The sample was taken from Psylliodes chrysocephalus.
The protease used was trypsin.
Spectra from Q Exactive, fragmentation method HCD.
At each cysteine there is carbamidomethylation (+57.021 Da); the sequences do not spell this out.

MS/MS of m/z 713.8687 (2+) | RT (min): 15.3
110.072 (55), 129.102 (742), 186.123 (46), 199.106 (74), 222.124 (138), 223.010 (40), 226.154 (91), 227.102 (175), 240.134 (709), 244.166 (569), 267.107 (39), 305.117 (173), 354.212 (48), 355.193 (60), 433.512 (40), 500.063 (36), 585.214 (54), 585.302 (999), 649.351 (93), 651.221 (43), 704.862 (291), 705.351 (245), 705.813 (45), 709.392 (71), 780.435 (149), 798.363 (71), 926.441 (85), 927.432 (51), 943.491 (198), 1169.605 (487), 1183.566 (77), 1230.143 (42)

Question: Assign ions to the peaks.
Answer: 110.072 is immonium H, 129.102 is y1-H2O, 199.106 is int. PE-CO, 226.154 is y2-H2O, 227.102 is int. PE, 240.134 is b2-H2O, 244.166 is y2, 354.212 is y3-H2O, 355.193 is b3, 585.302 is y10++, 649.351 is y11++, 704.862 is precursor-H2O++, 705.351 is precursor-NH3++, 709.392 is y6, 780.435 is y7, 943.491 is y8, 1169.605 is y10, 1183.566 is b10

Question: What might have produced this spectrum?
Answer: EKPEYASHIQPK - firm, 99%